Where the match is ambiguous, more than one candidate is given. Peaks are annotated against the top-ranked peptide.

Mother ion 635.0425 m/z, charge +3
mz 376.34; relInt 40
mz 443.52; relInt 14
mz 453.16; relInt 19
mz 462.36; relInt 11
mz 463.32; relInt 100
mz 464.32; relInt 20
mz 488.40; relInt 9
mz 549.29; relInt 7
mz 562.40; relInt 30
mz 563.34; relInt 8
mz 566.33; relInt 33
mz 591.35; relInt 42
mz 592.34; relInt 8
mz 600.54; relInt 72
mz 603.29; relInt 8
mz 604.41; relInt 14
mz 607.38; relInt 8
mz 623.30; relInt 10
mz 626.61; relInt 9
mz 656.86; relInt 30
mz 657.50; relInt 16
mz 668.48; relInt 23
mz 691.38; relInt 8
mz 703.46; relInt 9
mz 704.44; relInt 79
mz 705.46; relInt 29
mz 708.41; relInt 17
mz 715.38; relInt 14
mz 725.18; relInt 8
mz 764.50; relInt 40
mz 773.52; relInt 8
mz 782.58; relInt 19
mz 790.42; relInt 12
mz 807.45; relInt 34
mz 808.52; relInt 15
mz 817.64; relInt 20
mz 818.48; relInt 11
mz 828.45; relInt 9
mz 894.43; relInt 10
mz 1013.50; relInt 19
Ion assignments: y(1) +K[TMT6plex] (376.34) | y(2) +S (463.32) | y(3) +Q (591.35) | y(4) +I (704.44) | b(5) (715.38) | b(6) +L (828.45) | b(7)^2+ +G (443.52) | b(8) +Q (1013.50) | b(9)^2+ +W (600.54) | b(10)^2+ +I (656.86) | b(12)^2+ +QS (764.50) | y(2) isotope (464.32) | y(3) isotope (592.34) | y(4) isotope (705.46)
Suggested sequence: [TMT6plex]-DSLAVLGQWIQSK[TMT6plex]
Probability: 0.99
Other candidates: n/a
Calculated mass: 1902.0980 Da
Explained intensity: 58%
Backbone bonds with an ion: 8 of 12
Protein's organism: Mus musculus
Order taken from the database: D1-V5

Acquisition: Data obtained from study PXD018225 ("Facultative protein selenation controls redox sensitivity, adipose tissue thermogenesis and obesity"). The sample material stems from Mus musculus. Digestion of the proteins employed trypsin. Spectra were recorded on LTQ Orbitrap Velos using CID fragmentation. Fragments were measured at unit resolution, so match them within 0.5 m/z.